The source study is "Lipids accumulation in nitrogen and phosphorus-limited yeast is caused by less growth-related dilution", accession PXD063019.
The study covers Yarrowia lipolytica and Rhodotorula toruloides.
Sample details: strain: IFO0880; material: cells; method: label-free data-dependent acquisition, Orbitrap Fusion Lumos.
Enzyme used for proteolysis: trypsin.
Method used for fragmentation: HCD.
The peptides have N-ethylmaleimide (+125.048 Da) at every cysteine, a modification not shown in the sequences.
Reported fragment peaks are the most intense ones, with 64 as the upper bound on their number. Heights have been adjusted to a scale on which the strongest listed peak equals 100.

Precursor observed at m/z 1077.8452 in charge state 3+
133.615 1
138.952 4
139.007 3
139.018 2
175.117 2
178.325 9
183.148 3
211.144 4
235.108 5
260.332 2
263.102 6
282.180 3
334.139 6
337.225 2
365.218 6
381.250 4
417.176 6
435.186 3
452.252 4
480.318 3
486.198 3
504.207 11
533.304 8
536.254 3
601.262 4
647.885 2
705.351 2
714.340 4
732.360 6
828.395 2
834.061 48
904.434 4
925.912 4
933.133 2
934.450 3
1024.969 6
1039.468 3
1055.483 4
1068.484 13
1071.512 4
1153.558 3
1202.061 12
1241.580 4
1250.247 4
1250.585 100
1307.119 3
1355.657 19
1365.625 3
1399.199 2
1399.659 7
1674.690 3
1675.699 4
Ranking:
1. DFATSPLPPAVSPTPSVSDMYHQTGDTGSIR, confident, 99%
PTMs: none | Elemental formula: C140H215N37O49S | Monoisotopic mass: 3230.5190 Da | Error: -1.6 ppm | Intensity explained: 68% | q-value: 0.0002 | Neutral mass: 3230.514 Da
Explained peaks:
133.615 1 ?
138.952 4 ?
139.007 3 ?
139.018 2 ?
175.117 2 y1
178.325 9 ?
183.148 3 internal-PL-28
211.144 4 internal-PL
235.108 5 a2
260.332 2 ?
263.102 6 b2
282.180 3 ?
334.139 6 b3
337.225 2 ?
365.218 6 internal-PPAV
381.250 4 ?
417.176 6 b4-18
435.186 3 b4
452.252 4 internal-PPAVS
480.318 3 ?
486.198 3 ?
504.207 11 b5-18
533.304 8 y5
536.254 3 y10^2+
601.262 4 b6-18
647.885 2 ?
705.351 2 y7
714.340 4 b7-18
732.360 6 b7
828.395 2 ?
834.061 48 ?
904.434 4 ?
925.912 4 y17^2+
933.133 2 ?
934.450 3 y9
1024.969 6 y19^2+
1039.468 3 ?
1055.483 4 ?
1068.484 13 y20^2+
1071.512 4 y10
1153.558 3 y22^2+
1202.061 12 y23^2+
1241.580 4 y24-18^2+
1250.247 4 ?
1250.585 100 y24^2+
1307.119 3 y25^2+
1355.657 19 y26^2+
1365.625 3 y12
1399.199 2 y27^2+
1399.659 7 ?
1674.690 3 ?
1675.699 4 ?